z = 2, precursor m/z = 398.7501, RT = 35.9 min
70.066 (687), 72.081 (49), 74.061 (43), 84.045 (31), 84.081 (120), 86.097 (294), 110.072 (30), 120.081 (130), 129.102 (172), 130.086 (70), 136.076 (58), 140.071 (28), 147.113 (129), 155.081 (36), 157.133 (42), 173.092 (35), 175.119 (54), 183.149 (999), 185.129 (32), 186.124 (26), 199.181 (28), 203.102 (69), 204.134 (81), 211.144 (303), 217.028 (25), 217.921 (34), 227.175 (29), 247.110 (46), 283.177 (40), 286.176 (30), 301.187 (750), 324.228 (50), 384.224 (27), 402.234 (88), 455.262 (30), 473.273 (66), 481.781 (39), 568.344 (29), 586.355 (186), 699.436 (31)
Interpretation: PILATPGK
Est. probability: 0.99
Modifications: none | Chemical formula: C37H65N9O10 | Precursor error: +0.3 ppm | Intensity explained: 88% | Cleavages seen: 7 of 7 | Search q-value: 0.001 | Protein's organism: Mus musculus | Precursor neutral mass: 795.486 Da | Peptide ends: one end was not made by the enzyme
Peaks accounted for: 183.15 (a2+), 301.19 (y3+), 70.07 (Imm-P), 211.14 (b2+), 86.10 (Imm-L/I), 586.36 (y6+), 129.10 (y1-H2O+), 147.11 (y1+), 84.08 (Imm-K-NH3), 402.23 (y4+), 204.13 (y2+), 130.09 (y1-NH3+), 473.27 (y5+), 324.23 (b3+), 74.06 (Imm-T), 157.13 (int. LA-CO), 283.18 (y3-H2O+), 155.08 (int. PG), 173.09 (int. AT), 185.13 (int. LA), 699.44 (y7+), 286.18 (int. LAT), 455.26 (y5-H2O+), 568.34 (y6-H2O+), 227.18 (int. IL), 199.18 (int. IL-CO), 384.22 (y4-H2O+), 186.12 (y2-H2O+)

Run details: Material from Mus musculus was analysed. The sample: strain: NRAS-mutated mouse melanoma cells; material: cultured melanoma cells; medium: HAM F-12 with 10% fetal bovine serum; extract: anti-ARAF immunoprecipitation, on-bead tryptic digest. The digest was prepared with trypsin. Fragmentation was carried out by HCD, with Q Exactive HF-X as the instrument.